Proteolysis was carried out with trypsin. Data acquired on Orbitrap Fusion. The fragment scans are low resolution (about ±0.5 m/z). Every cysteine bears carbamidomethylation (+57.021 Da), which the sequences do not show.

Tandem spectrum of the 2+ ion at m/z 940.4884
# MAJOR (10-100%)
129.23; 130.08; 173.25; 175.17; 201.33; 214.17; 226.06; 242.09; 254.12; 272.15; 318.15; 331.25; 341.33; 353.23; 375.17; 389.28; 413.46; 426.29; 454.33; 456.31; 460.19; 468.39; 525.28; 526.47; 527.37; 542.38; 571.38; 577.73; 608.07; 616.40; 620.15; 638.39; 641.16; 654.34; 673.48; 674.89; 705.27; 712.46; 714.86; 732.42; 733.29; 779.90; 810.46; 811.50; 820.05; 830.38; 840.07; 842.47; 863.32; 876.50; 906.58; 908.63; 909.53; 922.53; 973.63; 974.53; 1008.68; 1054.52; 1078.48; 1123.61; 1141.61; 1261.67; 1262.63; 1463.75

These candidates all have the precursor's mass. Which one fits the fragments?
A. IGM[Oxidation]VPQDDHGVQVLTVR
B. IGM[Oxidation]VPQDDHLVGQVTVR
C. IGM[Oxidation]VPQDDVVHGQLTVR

(C)

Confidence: confident, 99%
Peak annotations: y_13^2 732.42, y_1 175.17, b_3 318.15, y_7 810.46, y_6 673.48, y_8 909.53, y_3 375.17, y_13 1463.75, y_7+i 811.50, y_5 616.40, y_10 1123.61, a_4 389.28, y_9 1008.68